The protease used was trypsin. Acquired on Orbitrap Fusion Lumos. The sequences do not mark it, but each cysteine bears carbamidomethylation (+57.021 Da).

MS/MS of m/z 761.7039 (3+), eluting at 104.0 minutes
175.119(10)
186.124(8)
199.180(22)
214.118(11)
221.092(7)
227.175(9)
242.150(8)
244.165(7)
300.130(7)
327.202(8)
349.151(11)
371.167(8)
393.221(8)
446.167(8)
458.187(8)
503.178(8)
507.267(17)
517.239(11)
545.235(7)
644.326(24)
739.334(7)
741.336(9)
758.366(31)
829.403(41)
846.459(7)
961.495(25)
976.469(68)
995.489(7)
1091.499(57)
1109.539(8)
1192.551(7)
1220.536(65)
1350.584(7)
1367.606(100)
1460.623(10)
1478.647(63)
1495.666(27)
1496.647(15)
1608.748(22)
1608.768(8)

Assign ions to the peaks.
175.119 y1, 393.221 y3, 507.267 y4, 644.326 y5, 758.366 y6, 829.403 y7, 976.469 y8, 1091.499 y9, 1220.536 y10, 1367.606 y11, 1495.666 y12, 1608.748 y13, 221.092 b2, 349.151 b3, 741.336 y6-NH3, 1350.584 y11-NH3, 1478.647 y12-NH3, 739.334 y12-H2O++, 446.167 b4-NH3, 545.235 b5-NH3, 186.124 internal NV-CO, 199.180 internal LI-CO, 214.118 internal NV, 227.175 internal LI, 242.150 internal IQ, 300.130 internal GQN, 327.202 internal NVL

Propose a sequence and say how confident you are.
YGQNVLIQFEDFANHNAFR
Est. probability: 99%

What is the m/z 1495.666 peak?
The peak at m/z 1495.666 is the ion y12, which here means the last 12 residues (QFEDFANHNAFR), charge 1+.

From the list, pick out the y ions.
y1, y3, y4, y5, y6, y7, y8, y9, y10, y11, y12 and y13.